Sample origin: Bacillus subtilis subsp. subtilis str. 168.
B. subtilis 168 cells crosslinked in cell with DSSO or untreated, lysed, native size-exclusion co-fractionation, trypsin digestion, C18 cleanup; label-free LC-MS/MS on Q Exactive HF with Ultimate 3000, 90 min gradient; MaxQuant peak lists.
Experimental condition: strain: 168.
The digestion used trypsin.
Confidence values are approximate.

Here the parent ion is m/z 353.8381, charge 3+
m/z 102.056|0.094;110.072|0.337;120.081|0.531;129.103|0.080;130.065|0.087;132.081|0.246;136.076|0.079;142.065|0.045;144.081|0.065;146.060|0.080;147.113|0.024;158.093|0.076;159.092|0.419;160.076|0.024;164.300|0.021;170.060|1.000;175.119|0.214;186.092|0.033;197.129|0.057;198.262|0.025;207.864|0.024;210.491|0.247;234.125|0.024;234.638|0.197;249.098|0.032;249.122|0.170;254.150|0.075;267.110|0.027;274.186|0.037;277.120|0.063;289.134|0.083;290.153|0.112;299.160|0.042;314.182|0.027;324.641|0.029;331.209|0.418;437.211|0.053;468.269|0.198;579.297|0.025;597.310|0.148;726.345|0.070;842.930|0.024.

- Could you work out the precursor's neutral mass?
  1058.492 Da, found by subtracting 1.00728 from the m/z and multiplying the difference by 3.

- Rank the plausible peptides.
  * WFEEHGVR 99%

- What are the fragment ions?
  175.12 is y_1 +R, 274.19 is y_2 +V, 331.21 is y_3 +G, 468.27 is y_4 +H, 234.64 is y_4^2, 597.31 is y_5 +E, 299.16 is y_5^2, 726.35 is y_6 +E, 437.21 is y_7^2 +F, 158.09 is y_1-17, 314.18 is y_3-17, 579.30 is y_5-18, 290.15 is y_5-18^2, 249.10 is int EH-18, 249.12 is int FE-28, 267.11 is int EH, 277.12 is int FE, 102.06 is imm(E), 110.07 is imm(H), 120.08 is imm(F), 159.09 is imm(W)

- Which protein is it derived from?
  NADH dehydrogenase-like protein YutJ (yutJ, O32117), residues 193 to 200.

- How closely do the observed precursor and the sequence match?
  The m/z calculates to 353.8384, so the error is -0.9 ppm.